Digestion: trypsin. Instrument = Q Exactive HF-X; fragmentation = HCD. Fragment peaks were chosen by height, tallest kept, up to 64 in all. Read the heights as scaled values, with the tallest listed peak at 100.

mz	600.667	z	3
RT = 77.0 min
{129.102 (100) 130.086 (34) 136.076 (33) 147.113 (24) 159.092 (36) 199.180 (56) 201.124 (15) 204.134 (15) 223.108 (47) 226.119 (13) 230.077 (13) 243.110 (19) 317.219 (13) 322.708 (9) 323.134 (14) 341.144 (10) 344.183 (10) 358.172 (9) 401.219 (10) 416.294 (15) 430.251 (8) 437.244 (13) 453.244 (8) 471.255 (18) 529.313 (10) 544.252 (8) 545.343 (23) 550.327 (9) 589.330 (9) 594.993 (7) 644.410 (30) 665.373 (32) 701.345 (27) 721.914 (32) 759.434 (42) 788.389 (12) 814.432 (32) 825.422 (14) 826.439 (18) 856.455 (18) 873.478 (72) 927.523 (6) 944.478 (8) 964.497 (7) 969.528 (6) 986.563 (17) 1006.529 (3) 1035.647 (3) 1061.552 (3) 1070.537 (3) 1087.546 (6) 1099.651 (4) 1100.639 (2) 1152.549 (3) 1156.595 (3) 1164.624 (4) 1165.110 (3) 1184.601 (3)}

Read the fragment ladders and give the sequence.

The precursor appears at m/z 600.667 with charge 3+; its neutral mass is 1798.979 Da.

Start at 19.018 (water plus a proton) and follow the y series from the C-terminus:
y1 147.113: +128.095 = K
y3 416.294: +269.181 = a gap (could be L/I + R, in either order)
y4 545.343: +129.049 = E
y5 644.410: +99.067 = V
y6 759.434: +115.024 = D
y7 873.478: +114.044 = N
y8 986.563: +113.085 = L/I
y9 1099.651: +113.088 = L/I
Taking the last y ion from MH+ leaves 700.34 = a gap (residues unknown)

b ions in order from the N-terminus, measured from a proton (1.007):
b2 230.077: +229.070 = a gap (could be D + N, in either order)
b3 358.172: +128.095 = K
b4 471.255: +113.083 = L/I
b6 701.345: +230.090 = a gap (could be E + T, or M + V, in either order)
b7 814.432: +113.087 = L/I
b8 927.523: +113.091 = L/I
b10 1156.595: +229.072 = a gap (could be D + N, in either order)

Sequence with mass gaps: [229.070 Da]KL[230.090 Da]LLNDVE[269.181 Da]K. Mass does not tell L from I, so L stands for either.

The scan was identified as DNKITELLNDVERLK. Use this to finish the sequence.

229.070 = DN (calculated 229.070)
230.090 = TE (calculated 230.090)
269.181 = RL (calculated 269.185)
Whole peptide: calculated 1798.979 Da, measured 1798.979.

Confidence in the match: secure
Labelled peaks: {"129.102": "y1-18", "130.086": "y1-17", "147.113": "y1", "230.077": "b2", "322.708": "y5^2", "341.144": "b3-17", "344.183": "int ITE", "358.172": "b3", "416.294": "y3", "437.244": "y7^2", "453.244": "b4-18", "471.255": "b4", "545.343": "y4", "550.327": "y9^2", "594.993": "precursor-17^3", "644.410": "y5", "665.373": "y11^2", "701.345": "b6", "721.914": "y12^2", "759.434": "y6", "814.432": "b7", "856.455": "y7-17", "873.478": "y7", "927.523": "b8", "969.528": "y8-17", "986.563": "y8", "1099.651": "y9", "1156.595": "b10"}